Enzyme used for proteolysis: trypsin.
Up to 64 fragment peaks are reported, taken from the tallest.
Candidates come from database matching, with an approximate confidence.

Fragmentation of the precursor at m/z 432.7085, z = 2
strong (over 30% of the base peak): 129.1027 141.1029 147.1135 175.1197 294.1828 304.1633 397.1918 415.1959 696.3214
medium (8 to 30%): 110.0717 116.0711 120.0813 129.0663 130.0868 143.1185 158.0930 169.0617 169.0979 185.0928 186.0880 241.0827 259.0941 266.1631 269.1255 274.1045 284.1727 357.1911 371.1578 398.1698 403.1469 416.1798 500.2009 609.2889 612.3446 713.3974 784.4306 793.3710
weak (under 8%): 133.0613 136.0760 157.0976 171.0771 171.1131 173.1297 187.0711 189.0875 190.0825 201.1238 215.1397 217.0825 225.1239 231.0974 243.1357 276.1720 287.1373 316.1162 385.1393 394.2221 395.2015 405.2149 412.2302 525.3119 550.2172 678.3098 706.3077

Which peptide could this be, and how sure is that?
{"APSGEEFK": "99%"}

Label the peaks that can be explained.
120.0813 is imm(F), 129.1027 is y1-H2O, 130.0868 is y1-NH3, 141.1029 is a2, 147.1135 is y1, 169.0979 is b2, 274.1045 is int. SGE, 276.1720 is y2-H2O, 294.1828 is y2, 316.1162 is int. GEE, 371.1578 is int. PSGE, 397.1918 is y7²⁺, 403.1469 is int. SGEE, 405.2149 is y3-H2O, 500.2009 is int. PSGEE, 609.2889 is y5, 678.3098 is y6-H2O, 696.3214 is y6, 793.3710 is y7

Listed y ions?
y1, y2, y5, y6 and y7.

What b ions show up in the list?
b2.